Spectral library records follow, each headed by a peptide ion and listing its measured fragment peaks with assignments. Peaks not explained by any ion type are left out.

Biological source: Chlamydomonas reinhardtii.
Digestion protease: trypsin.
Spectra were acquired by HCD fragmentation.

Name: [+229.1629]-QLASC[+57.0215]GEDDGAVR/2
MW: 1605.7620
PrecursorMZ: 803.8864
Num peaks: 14
158.092 7 y1-NH3
175.118 21 y1
230.169 22 whole tag
358.227 39 b1
402.244 100 y4
471.310 19 b2
499.259 6 y5-H2O
500.246 8 y5-NH3
517.270 34 y5
542.345 8 b3
629.381 6 b4
632.295 6 y6
975.477 6 b7
1205.530 19 b9
Confidence: 99%

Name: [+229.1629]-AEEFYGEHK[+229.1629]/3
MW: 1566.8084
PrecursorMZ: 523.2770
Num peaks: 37
110.071 62 immonium H
120.080 47 immonium F
136.075 100 immonium Y
187.070 3 int(GE)
230.169 54 whole tag
249.096 3 int(EH-H2O)
257.170 63 y2++
259.091 3 int(EE)
267.107 3 int(EH)
273.211 5 a1
301.206 12 b1
312.685 11 y3-H2O++
321.690 3 y3++
341.195 4 y4-H2O++
350.201 8 y4++
359.247 1 y1-NH3
376.274 84 y1
402.252 7 a2
430.248 27 b2
431.733 6 y5++
495.323 3 y2-H2O
513.332 41 y2
531.295 16 a3
559.290 99 b3
624.364 4 y3-H2O
642.373 7 y3
678.363 25 a4
681.383 4 y4-H2O
688.347 3 b4-H2O
699.395 32 y4
706.357 71 b4
841.426 6 a5
862.459 9 y5
869.421 12 b5
926.441 21 b6
1027.489 10 a7
1055.482 14 b7
Confidence: 99%

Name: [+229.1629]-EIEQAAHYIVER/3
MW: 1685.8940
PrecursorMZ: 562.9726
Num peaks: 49
110.071 100 immonium H
112.087 3 immonium R-NH3
136.075 6 immonium Y
158.092 5 y1-NH3
175.118 37 y1
181.107 4 int(AH-CO)
201.122 2 int(VE-CO)
209.102 8 int(AH)
229.117 5 int(VE)
230.169 9 whole tag
240.097 3 int(EQ-H2O)
249.159 7 int(YI-CO)
258.107 2 int(EQ)
273.133 11 int(HY-CO)
277.153 8 int(YI)
287.133 7 y2-NH3
301.128 12 int(HY)
304.160 4 y2
331.216 4 a1
359.211 18 b1
372.165 5 int(AHY)
386.201 6 y3-NH3
403.228 11 y3
408.720 14 y6++
414.212 4 int(HYI)
444.300 5 a2
472.295 27 b2
504.767 14 b7++
513.279 3 int(HYIV)
516.312 36 y4
573.342 6 a3
586.298 5 b8++
601.337 50 b3
662.349 3 y5-NH3
679.374 70 y5
701.400 8 a4
729.394 55 b4
772.437 8 a5
783.404 2 b5-NH3
799.413 3 y6-NH3
800.431 48 b5
816.432 27 y6
843.473 4 a6
854.443 3 b6-NH3
871.468 41 b6
887.469 13 y7
958.506 7 y8
1086.565 2 y9
1215.605 2 y10
Confidence: 99%

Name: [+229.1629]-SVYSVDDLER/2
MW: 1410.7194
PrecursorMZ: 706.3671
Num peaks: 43
112.087 9 immonium R-NH3
136.075 6 immonium Y
158.092 14 y1-NH3
175.118 100 y1
187.107 4 int(SV)
201.123 5 int(DL-CO)
215.138 5 int(LE-CO)
229.117 4 int(DL)
230.169 48 whole tag
243.133 7 int(LE)
287.134 12 y2-NH3
289.206 16 a1
302.133 4 int(SVD)
304.160 8 y2
317.201 49 b1
330.128 5 int(VDD)
388.274 22 a2
398.258 5 b2-H2O
400.218 7 y3-NH3
416.269 41 b2
417.161 5 int(SVDD)
417.244 99 y3
515.244 6 y4-NH3
532.271 74 y4
551.337 9 a3
579.332 37 b3
630.271 4 y5-NH3
638.369 5 a4
647.297 7 y5
648.353 15 b4-H2O
666.364 44 b4
697.359 9 parent-H2O++
737.437 6 a5
746.365 6 y6
747.422 6 b5-H2O
765.432 11 b5
833.397 15 y7
880.458 38 b6
977.474 5 b7-H2O
995.485 90 b7
996.460 23 y8
1095.527 13 y9
1108.569 9 b8
Confidence: 99%

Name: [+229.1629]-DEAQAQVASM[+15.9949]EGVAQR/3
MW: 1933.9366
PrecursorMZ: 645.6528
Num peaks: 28
112.087 5 immonium R-NH3
158.092 15 y1-NH3
159.076 4 int(AS)
175.119 52 y1
187.071 6 int(EG)
200.102 21 int(AQ)
230.170 71 whole tag
286.151 11 y2-NH3
303.177 5 y2
345.196 11 b1
357.188 5 y3-NH3
374.215 21 y3
446.244 4 a2
474.238 38 b2
530.303 38 y5
545.275 62 b3
659.346 22 y6
673.334 100 b4
716.375 11 a5
742.385 6 y7-CH4SO
744.370 50 b5
829.414 36 y8-CH4SO
844.434 9 a6
872.429 50 b6
893.416 5 y8
900.450 43 y9-CH4SO
964.452 10 y9
999.519 16 y10-CH4SO
Confidence: 99%